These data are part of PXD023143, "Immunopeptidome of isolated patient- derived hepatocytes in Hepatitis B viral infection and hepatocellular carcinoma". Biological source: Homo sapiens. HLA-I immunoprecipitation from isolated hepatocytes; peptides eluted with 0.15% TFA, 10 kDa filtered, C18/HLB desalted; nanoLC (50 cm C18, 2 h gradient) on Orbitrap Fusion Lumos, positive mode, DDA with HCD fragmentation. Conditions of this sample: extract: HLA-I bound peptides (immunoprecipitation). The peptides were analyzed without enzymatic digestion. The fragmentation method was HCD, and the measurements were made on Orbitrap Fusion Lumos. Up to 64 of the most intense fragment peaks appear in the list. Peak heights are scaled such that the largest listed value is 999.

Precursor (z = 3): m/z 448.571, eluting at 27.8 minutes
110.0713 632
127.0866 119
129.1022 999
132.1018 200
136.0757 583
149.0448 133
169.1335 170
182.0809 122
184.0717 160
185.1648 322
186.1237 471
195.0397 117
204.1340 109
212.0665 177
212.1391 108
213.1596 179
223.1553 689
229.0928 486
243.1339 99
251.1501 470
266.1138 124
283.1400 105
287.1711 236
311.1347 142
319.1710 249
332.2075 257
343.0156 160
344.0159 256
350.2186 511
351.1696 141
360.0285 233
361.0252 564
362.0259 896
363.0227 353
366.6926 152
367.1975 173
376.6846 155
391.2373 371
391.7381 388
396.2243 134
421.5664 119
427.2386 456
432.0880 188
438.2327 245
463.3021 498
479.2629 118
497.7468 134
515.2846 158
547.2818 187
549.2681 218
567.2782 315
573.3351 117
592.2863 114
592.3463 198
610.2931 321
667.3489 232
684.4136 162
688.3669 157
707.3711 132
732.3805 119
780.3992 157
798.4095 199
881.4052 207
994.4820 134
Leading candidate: HIVLEDGTKM[Oxidation]KG
Conf.: 0.99
Backbone bonds with an ion: 8 of 11 | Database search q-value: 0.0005 | Source protein: Carbamoyl-phosphate synthase [ammonia], mitochondrial (CPS1, P31327) | Residues: 47-58 | Taxon: Homo sapiens | Residues whose order the peaks leave open: H1-I2, G7-T8, K11-G12
Annotated peaks:
110.0713 632 Imm-H
127.0866 119 n/a
129.1022 999 n/a
132.1018 200 n/a
136.0757 583 n/a
149.0448 133 n/a
169.1335 170 n/a
182.0809 122 n/a
184.0717 160 n/a
185.1648 322 n/a
186.1237 471 y2-H2O
195.0397 117 n/a
204.1340 109 y2
212.0665 177 n/a
212.1391 108 n/a
213.1596 179 n/a
223.1553 689 a2
229.0928 486 n/a
243.1339 99 n/a
251.1501 470 b2
266.1138 124 n/a
283.1400 105 n/a
287.1711 236 y3-CH4SO
311.1347 142 n/a
319.1710 249 y6++
332.2075 257 b3-H2O
343.0156 160 n/a
344.0159 256 n/a
350.2186 511 b3
351.1696 141 y3
360.0285 233 n/a
361.0252 564 n/a
362.0259 896 n/a
363.0227 353 n/a
366.6926 152 n/a
367.1975 173 n/a
376.6846 155 y7++
391.2373 371 n/a
391.7381 388 n/a
396.2243 134 n/a
421.5664 119 n/a
427.2386 456 parent-CH4SO+++
432.0880 188 n/a
438.2327 245 n/a
463.3021 498 b4
479.2629 118 y4
497.7468 134 y9++
515.2846 158 y10-CH4SO++
547.2818 187 y10++
549.2681 218 n/a
567.2782 315 n/a
573.3351 117 y6-CH4SO
592.2863 114 n/a
592.3463 198 b5
610.2931 321 n/a
667.3489 232 n/a
684.4136 162 n/a
688.3669 157 y7-CH4SO
707.3711 132 b6
732.3805 119 n/a
780.3992 157 n/a
798.4095 199 n/a
881.4052 207 y8
994.4820 134 y9